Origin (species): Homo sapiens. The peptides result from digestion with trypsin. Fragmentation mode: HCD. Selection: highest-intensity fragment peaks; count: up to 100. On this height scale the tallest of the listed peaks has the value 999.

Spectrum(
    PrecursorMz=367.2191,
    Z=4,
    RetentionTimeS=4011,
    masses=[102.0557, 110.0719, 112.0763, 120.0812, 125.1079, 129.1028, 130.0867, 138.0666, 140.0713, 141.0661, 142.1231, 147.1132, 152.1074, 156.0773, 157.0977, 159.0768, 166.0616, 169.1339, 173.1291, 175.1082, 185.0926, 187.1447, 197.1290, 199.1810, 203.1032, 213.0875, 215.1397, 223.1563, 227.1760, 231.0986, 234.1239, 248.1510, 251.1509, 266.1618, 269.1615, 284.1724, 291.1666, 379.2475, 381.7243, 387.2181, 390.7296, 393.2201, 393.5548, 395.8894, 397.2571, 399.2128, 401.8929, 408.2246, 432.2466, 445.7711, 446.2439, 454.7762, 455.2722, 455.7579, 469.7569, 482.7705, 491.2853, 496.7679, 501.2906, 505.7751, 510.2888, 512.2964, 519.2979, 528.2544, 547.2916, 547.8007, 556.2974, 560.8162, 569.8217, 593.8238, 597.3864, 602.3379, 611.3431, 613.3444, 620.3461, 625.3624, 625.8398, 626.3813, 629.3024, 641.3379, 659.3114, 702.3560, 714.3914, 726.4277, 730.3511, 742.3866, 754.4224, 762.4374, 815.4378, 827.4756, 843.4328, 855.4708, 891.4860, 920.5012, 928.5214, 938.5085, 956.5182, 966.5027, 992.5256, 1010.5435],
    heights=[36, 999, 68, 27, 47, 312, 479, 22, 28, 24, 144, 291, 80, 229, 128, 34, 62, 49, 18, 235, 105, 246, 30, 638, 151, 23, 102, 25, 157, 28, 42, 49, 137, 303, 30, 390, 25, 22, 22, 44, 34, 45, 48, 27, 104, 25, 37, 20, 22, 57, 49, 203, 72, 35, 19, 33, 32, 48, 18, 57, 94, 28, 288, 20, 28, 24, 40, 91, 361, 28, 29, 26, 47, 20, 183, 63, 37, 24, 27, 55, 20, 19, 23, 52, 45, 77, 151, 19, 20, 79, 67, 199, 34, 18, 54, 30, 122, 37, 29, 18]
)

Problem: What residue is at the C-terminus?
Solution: Lysine, written K.

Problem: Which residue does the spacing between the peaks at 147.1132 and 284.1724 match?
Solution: Measured gap 137.0592 versus residue mass 137.0589: a match to histidine (H).

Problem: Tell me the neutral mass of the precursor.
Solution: The expression (m/z − 1.00728) × 4 evaluates to 1464.847 Da.

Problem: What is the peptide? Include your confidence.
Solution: ILTTEGRNALIHK
ID confidence: near certain
Alternatives: none in contention

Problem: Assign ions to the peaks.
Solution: {"imm. E": 102.0557, "imm. H": 110.0719, "y1-H2O": 129.1028, "y1-NH3": 130.0867, "y1": 147.1132, "int TT-CO": 175.1082, "int TT-H2O": 185.0926, "int LT-CO": 187.1447, "int LT-H2O": 197.1290, "a2": 199.1810, "int TT": 203.1032, "int TE-H2O": 213.0875, "int LT": 215.1397, "int IH-CO": 223.1563, "b2": 227.1760, "int TE": 231.0986, "int IH": 251.1509, "y2-H2O": 266.1618, "y2": 284.1724, "y3-H2O": 379.2475, "y3": 397.2571, "int GRNA": 399.2128, "y8++": 454.7762, "int RNAL": 455.2722, "b9-H2O++": 469.7569, "y9-H2O++": 510.2888, "y9++": 519.2979, "y10-H2O++": 560.8162, "y10++": 569.8217, "y11-H2O++": 611.3431, "y11++": 620.3461, "a9": 928.5214, "b9-H2O": 938.5085, "b9": 956.5182}

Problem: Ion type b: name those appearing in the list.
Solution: b2 and b9.

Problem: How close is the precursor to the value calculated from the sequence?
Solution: Since the calculated m/z is 367.2176, the error works out to +4.1 ppm.